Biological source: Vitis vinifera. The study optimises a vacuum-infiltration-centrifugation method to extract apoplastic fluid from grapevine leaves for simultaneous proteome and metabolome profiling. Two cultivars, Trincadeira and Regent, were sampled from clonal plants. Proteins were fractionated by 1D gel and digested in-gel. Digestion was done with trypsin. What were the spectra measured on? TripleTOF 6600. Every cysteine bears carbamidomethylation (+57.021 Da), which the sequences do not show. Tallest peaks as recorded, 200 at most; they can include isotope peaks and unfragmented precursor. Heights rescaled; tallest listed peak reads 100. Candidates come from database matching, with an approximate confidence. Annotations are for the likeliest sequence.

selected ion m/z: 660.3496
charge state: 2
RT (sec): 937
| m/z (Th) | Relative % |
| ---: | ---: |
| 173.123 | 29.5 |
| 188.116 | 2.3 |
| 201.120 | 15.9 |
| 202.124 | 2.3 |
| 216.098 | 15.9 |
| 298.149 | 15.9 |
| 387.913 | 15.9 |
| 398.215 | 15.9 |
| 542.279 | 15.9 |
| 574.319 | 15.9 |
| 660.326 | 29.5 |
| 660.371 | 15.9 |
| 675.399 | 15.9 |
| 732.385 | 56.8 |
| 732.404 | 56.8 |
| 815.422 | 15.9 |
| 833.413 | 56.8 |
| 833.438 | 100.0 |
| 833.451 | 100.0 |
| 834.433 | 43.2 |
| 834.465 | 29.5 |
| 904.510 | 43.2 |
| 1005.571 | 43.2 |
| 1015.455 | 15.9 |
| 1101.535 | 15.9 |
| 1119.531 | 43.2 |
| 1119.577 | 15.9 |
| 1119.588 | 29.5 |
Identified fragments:
574.319 y5
675.399 y6 +T
732.404 y7 +G
833.451 y8 +T
904.510 y9 +A
1005.571 y10 +T
1119.577 y11 +N
201.120 b2 +VT
815.422 y8-H2O
1101.535 y11-H2O
298.149 b3-NH3
398.215 b4-H2O
173.123 a2
216.098 internal-TN
202.124 b2 isotope
834.465 y8 isotope
Candidates, best first:
1. VTNTATGTQATVR | 99%
Mods: none
Formula: C53H94N18O21
Theoretical neutral mass: 1318.6841 Da
Precursor error: +0.4 ppm
Backbone bonds with an ion: 7 of 12
Neutral mass: 1318.685 Da
Order not shown by the fragments: V1-T2, Q9-R13